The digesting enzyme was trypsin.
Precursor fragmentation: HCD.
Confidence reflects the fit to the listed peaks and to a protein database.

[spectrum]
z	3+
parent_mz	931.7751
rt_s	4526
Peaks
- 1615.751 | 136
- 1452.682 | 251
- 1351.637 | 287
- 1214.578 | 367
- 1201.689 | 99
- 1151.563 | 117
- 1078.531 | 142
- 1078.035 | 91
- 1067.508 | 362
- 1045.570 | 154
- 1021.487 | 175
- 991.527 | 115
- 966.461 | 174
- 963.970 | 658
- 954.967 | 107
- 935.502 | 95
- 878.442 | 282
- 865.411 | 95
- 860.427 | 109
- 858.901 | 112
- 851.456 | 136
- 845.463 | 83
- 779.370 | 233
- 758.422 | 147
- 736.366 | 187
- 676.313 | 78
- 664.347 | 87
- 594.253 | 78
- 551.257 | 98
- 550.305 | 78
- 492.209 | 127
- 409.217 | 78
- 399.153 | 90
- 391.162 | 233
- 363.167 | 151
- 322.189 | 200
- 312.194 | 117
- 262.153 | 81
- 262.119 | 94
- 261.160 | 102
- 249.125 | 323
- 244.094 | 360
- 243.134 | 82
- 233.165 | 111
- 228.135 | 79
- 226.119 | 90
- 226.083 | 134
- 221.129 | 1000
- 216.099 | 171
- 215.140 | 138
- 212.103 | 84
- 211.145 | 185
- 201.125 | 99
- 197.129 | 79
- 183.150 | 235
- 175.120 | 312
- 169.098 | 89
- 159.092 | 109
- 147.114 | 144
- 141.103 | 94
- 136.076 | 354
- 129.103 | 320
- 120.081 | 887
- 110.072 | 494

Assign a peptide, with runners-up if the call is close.
TFNEFLDPLTYTHFTTEGEVEFR - 99%

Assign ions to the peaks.
  175.120 y1
  322.189 y2
  226.119 y3^2
  550.305 y4
  736.366 y6
  865.411 y7
  966.461 y8
  1067.508 y9
  1214.578 y10
  1351.637 y11
  1452.682 y12
  1615.751 y13
  858.901 y14^2
  963.970 y16^2
  1021.487 y17^2
  1078.035 y18^2
  1151.563 y19^2
  249.125 b2
  363.167 b3
  492.209 b4
  954.967 y16-H2O^2
  221.129 a2
  183.150 PL-CO internal
  197.129 LT-H2O internal
  211.145 PL internal
  215.140 LT internal
  216.099 NE-CO internal
  226.083 NE-H2O internal
  233.165 FL-CO internal
  244.094 NE internal
  261.160 FL internal
  262.119 FN internal
  312.194 PLT internal
  391.162 FNE internal
  110.072 imm. H
  120.081 imm. F
  136.076 imm. Y
  1078.531 y18^2 iso1

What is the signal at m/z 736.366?
Ion y6 is the peak at m/z 736.366: the last 6 residues (GEVEFR), charge 1+.

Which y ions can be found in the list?
y1, y2, y3, y4, y6, y7, y8, y9, y10, y11, y12, y13, y14, y16, y17, y18 and y19.